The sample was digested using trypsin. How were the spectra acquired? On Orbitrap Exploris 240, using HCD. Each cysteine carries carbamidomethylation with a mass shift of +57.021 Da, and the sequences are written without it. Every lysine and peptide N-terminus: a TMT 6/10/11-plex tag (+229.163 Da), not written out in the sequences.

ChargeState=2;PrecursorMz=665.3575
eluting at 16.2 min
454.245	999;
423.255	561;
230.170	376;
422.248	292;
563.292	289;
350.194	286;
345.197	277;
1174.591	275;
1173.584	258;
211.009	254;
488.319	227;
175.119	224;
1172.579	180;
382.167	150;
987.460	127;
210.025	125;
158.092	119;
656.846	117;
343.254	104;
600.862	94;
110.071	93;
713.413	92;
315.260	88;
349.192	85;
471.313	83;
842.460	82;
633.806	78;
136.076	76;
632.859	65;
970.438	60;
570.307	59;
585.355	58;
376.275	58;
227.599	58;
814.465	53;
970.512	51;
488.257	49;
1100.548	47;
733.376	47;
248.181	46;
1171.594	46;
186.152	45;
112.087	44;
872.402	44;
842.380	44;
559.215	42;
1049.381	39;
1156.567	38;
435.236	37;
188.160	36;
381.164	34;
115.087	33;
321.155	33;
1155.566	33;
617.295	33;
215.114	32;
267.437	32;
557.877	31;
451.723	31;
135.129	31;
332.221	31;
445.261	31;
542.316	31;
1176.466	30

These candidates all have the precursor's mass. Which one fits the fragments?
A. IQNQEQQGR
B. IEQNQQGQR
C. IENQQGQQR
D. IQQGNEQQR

A fits best.

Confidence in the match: 99%
Peak assignments: y1 at 175.119 | y4 at 488.257 | y5 at 617.295 | y8 at 987.460 | b1 at 343.254 | b2 at 471.313 | b3 at 585.355 | b4 at 713.413 | b5 at 842.460 | b6 at 970.512 | y1-NH3 at 158.092 | y2-NH3 at 215.114 | y7-NH3 at 842.380 | y8-NH3 at 970.438 | a1 at 315.260 | a5 at 814.465 | prec-NH3(2+) at 656.846 | imm R-NH3 at 112.087 | cleaved tag at 230.170